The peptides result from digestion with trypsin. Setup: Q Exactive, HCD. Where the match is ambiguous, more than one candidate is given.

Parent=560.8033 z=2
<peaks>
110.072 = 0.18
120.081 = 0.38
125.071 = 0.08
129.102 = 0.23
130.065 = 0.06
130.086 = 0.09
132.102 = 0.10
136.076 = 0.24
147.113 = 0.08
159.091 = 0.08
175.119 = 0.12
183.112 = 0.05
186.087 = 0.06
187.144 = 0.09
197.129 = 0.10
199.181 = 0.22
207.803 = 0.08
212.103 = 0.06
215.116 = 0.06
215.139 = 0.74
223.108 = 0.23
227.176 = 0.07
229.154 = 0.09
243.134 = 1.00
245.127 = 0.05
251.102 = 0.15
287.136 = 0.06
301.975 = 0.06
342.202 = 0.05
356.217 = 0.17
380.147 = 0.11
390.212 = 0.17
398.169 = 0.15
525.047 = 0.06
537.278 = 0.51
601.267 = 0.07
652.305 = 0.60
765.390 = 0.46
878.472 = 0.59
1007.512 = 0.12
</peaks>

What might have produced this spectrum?
LELLDFGASR [very high, 99%]

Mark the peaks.
y1: 175.119
y4: 390.212
y5: 537.278
y6: 652.305
y7: 765.390
y8: 878.472
y9: 1007.512
b2: 243.134
b3: 356.217
y2-17: 245.127
a2: 215.139
internal LL-28: 199.181
internal LL: 227.176
internal LLD: 342.202
imm F: 120.081

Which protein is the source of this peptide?
ABC1 atypical kinase-like domain-containing protein (VDGE_08359, A0A444RNY1), residues 791 to 800 (shared; other genes: 1).